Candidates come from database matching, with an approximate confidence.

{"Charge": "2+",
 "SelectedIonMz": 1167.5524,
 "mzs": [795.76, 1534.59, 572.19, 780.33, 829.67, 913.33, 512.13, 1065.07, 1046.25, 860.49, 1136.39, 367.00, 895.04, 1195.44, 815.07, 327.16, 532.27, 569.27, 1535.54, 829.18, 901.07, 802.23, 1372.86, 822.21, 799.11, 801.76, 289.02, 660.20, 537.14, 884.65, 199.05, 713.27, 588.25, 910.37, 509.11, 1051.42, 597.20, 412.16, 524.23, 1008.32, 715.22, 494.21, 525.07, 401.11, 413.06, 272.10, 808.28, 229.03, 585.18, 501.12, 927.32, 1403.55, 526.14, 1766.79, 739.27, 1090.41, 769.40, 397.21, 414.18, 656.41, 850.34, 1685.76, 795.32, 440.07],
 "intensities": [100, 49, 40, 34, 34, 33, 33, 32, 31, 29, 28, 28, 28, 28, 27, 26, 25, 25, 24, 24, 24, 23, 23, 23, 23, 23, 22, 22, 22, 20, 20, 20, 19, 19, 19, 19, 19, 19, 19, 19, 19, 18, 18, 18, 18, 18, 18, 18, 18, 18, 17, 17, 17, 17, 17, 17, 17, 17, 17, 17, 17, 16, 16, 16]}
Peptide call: ASLEATLNPEDTEYLYFMAR (prob. 60%) / something unlisted (prob. 40%)
Measured neutral mass: 2333.090 Da
Fragment matches:
524.23,y4
1534.59,y12
272.10,b3
401.11,b4
229.03,y2-NH3
1535.54,y12 isotope

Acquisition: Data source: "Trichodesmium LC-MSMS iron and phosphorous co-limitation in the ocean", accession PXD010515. The sample material stems from Trichodesmium erythraeum IMS101. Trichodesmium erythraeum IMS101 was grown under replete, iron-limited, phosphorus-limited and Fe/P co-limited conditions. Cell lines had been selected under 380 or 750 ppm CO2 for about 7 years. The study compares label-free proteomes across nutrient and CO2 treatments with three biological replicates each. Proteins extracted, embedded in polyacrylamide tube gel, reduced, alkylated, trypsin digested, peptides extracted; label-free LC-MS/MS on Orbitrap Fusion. Conditions of this sample: strain: IMS101. Cleaved with trypsin. Note that the instrument was Orbitrap Fusion. Low-resolution MS/MS; allow 0.5 m/z on fragment masses.